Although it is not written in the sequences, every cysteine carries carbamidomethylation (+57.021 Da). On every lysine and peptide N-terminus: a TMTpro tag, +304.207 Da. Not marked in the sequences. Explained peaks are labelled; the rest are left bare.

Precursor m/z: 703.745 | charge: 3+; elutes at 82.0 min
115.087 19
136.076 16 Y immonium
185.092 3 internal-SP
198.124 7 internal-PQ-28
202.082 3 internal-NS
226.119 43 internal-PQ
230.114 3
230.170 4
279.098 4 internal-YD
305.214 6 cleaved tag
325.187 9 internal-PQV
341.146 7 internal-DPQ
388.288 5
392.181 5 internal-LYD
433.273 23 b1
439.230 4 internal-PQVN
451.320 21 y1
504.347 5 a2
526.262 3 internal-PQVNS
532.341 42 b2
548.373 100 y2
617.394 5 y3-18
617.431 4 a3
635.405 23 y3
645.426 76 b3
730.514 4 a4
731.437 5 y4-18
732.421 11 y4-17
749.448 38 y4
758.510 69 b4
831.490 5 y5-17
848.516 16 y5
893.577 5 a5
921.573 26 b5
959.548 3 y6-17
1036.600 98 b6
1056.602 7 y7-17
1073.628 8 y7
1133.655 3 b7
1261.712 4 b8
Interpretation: QVLLYDPQVNSPK, secure, 99%
PTMs: only the fixed ones | Calculated monoisotopic mass: 2108.2127 Da | Intensity explained: 96% | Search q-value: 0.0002 | Source protein: Cullin-5 (Cul5, Q9JJ31) | Order not shown by the fragments: none

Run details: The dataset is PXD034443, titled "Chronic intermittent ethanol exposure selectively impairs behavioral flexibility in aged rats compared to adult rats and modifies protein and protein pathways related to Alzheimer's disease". Source species: Rattus norvegicus. Sample conditions: material: hippocampus; time: young adult (8 weeks old at start); tmt mix: ethanol gavage and water gavage rats; fraction: 9. Cleavage enzyme: trypsin. The measurements were made on Q Exactive HF.